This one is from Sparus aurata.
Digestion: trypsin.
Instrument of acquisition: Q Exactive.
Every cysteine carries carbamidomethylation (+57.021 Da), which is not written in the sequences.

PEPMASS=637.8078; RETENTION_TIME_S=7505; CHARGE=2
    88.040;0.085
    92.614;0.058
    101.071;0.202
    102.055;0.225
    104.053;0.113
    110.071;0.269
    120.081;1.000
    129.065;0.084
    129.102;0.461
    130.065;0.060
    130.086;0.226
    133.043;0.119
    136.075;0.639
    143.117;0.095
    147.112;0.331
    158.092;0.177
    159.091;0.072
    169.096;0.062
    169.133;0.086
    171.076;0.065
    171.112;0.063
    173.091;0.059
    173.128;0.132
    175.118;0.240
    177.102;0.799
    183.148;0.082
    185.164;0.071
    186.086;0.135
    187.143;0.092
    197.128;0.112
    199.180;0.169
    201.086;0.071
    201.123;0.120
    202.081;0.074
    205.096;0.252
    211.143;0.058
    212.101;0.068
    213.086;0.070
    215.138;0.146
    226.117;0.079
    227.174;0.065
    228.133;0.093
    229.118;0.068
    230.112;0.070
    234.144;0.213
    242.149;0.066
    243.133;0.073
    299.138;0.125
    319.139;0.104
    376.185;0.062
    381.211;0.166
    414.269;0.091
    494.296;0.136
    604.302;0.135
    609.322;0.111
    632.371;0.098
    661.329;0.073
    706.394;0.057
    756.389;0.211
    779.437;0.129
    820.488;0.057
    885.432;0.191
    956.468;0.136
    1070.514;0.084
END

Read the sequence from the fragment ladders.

The precursor, m/z 637.8078 with charge state 2+, has neutral mass 1273.601 Da.

y series, read from the C-terminus, beginning at water plus a proton (19.018):
y1 147.112: +128.094 = K
y2 234.144: +87.032 = S
y3 381.211: +147.067 = F
y4 494.296: +113.085 = L/I
y5 609.322: +115.026 = D
y6 756.389: +147.067 = F
y7 885.432: +129.043 = E
y8 956.468: +71.036 = A
y9 1070.514: +114.046 = N
Mass difference, last y ion to MH+: 204.09 = a gap that could be F + G

From the N-terminus, the b series, with one proton (1.007) as its origin:
b2 205.096: +204.089 = a gap that could be F + G
b3 319.139: +114.043 = N

Combined: [204.089 Da]NAEFDLFSK. These steps give only the mass of each gap. Each L may be isoleucine.

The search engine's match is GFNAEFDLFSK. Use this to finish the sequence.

- GF: calculated 204.090, observed 204.089
Total: 1273.598 Da calculated, 1273.601 Da from the precursor.

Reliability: high
Peak labels: 147.112 [y1], 234.144 [y2], 381.211 [y3], 494.296 [y4], 609.322 [y5], 756.389 [y6], 885.432 [y7], 956.468 [y8], 1070.514 [y9], 205.096 [b2], 319.139 [b3], 129.102 [y1-H2O], 130.086 [y1-NH3], 177.102 [a2], 376.185 [int FDL], 88.040 [imm. D], 102.055 [imm. E], 120.081 [imm. F]